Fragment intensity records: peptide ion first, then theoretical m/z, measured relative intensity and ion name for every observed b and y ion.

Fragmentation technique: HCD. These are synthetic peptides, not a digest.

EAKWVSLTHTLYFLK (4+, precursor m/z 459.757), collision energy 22
mz 1022.567, height 1, ann y8
mz 921.519, height 1, ann y7
mz 784.460, height 3, ann y6
mz 661.379, height 3, ann y11^2
mz 611.845, height 100, ann y10^2
mz 570.329, height 4, ann y4
mz 569.659, height 2, ann y14^3
mz 568.329, height 27, ann y9^2
mz 545.980, height 2, ann y13^3
mz 515.261, height 1, ann b4
mz 511.787, height 26, ann y8^2
mz 503.282, height 3, ann y12^3
mz 461.263, height 6, ann y7^2
mz 408.233, height 7, ann y10^3
mz 407.265, height 2, ann y3
mz 379.222, height 1, ann y9^3
mz 285.668, height 3, ann y4^2
mz 260.197, height 1, ann y2
mz 147.113, height 3, ann y1

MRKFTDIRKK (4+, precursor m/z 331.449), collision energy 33
mz 760.468, height 12, ann y6
mz 659.420, height 36, ann y5
mz 563.312, height 6, ann b4
mz 544.393, height 62, ann y4
mz 431.309, height 45, ann y3
mz 416.244, height 69, ann b3
mz 390.197, height 7, ann b6^2
mz 380.737, height 20, ann y6^2
mz 350.196, height 5, ann b8^3
mz 330.214, height 20, ann y5^2
mz 288.149, height 53, ann b2
mz 282.160, height 15, ann b4^2
mz 275.208, height 9, ann y2
mz 272.700, height 100, ann y4^2
mz 147.113, height 26, ann y1

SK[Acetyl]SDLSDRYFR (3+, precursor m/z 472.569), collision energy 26
mz 664.833, height 6, ann y10^2
mz 579.781, height 100, ann y9^2
mz 536.265, height 8, ann y8^2
mz 478.751, height 14, ann y7^2
mz 422.209, height 1, ann y6^2
mz 345.177, height 1, ann b3
mz 321.180, height 5, ann y4^2
mz 258.145, height 8, ann b2
mz 175.119, height 1, ann y1

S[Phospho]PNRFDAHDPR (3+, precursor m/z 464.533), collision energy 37
mz 857.390, height 1, ann y7
mz 524.258, height 1, ann y4
mz 387.199, height 1, ann y3
mz 298.151, height 2, ann y5^2
mz 272.172, height 100, ann y2
mz 262.632, height 4, ann y4^2
mz 175.119, height 16, ann y1

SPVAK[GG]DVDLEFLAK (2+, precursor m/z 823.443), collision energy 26
mz 1499.774, height 9, ann b13
mz 1461.795, height 17, ann y12
mz 1428.737, height 16, ann b12
mz 1362.726, height 79, ann y11
mz 1315.653, height 15, ann b11
mz 1291.689, height 59, ann y10
mz 1168.584, height 20, ann b10
mz 1049.551, height 100, ann y9
mz 1039.542, height 11, ann b9
mz 934.524, height 30, ann y8
mz 926.458, height 15, ann b8
mz 835.456, height 35, ann y7
mz 811.431, height 20, ann b7
mz 779.927, height 53, ann y13^2
mz 750.391, height 4, ann b13^2
mz 731.401, height 42, ann y12^2
mz 720.429, height 25, ann y6
mz 714.872, height 6, ann b12^2
mz 712.362, height 20, ann b6
mz 681.867, height 65, ann y11^2
mz 658.330, height 12, ann b11^2
mz 646.348, height 20, ann y10^2
mz 607.345, height 17, ann y5
mz 597.336, height 51, ann b5
mz 584.796, height 4, ann b10^2
mz 478.302, height 27, ann y4
mz 355.198, height 40, ann b4
mz 331.234, height 17, ann y3
mz 284.160, height 47, ann b3
mz 218.150, height 31, ann y2
mz 185.092, height 28, ann b2
mz 147.113, height 16, ann y1